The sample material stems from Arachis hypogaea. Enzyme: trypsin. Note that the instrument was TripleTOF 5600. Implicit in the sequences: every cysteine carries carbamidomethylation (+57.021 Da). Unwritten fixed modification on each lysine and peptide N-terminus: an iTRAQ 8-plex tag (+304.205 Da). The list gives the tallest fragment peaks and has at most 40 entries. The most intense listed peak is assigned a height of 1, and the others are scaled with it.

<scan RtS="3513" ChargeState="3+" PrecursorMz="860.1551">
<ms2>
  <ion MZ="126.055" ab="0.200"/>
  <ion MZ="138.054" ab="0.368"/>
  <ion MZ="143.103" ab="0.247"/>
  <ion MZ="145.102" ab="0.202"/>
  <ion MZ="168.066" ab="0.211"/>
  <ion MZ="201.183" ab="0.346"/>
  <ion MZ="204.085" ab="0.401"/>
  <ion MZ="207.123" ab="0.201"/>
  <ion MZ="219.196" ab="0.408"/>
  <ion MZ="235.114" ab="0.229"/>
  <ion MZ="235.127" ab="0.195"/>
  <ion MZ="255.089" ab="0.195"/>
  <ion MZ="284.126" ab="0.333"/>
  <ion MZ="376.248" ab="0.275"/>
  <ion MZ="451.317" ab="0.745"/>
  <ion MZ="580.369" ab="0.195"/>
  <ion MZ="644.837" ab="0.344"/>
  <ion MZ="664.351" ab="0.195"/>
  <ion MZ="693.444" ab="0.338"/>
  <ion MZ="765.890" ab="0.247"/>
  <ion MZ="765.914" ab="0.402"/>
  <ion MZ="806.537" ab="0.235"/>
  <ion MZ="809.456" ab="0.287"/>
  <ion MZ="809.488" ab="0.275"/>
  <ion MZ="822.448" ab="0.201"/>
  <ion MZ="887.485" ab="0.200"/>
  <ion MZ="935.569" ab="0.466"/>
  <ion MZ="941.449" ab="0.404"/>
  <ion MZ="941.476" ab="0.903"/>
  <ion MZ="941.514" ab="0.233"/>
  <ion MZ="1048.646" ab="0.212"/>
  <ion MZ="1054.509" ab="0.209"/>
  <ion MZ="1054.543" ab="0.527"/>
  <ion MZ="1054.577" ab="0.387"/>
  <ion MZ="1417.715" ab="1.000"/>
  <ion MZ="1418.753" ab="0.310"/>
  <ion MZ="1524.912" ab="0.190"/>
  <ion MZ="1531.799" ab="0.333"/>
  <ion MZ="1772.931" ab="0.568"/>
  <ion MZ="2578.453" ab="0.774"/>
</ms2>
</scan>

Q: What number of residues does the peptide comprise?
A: 17 residues.

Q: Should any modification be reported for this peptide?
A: Modifications to report: none.

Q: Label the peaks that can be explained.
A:
- y1 +K, 451.317
- y2 +E, 580.369
- y3 +L, 693.444
- y4 +L, 806.537
- y5 +E, 935.569
- y6 +I, 1048.646
- y10, 1524.912
- b1 +A, 376.248
- b6, 941.476
- b7 +L, 1054.543
- b9(2+) +PH, 644.837
- b10 +E, 1417.715
- b11(2+) +L, 765.890
- b12(2+) +I, 822.448
- b13 +E, 1772.931
- precursor, 2578.453

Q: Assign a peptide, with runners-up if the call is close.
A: AFMTADLPHELIELLEK, probability 99%

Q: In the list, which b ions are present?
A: b1, b6, b7, b9, b10, b11, b12 and b13.

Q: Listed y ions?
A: y1, y2, y3, y4, y5, y6 and y10.

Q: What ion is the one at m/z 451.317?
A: What appears at m/z 451.317 is y1, namely the last residue (K), charge 1+.

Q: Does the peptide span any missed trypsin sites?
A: Missed sites: 0.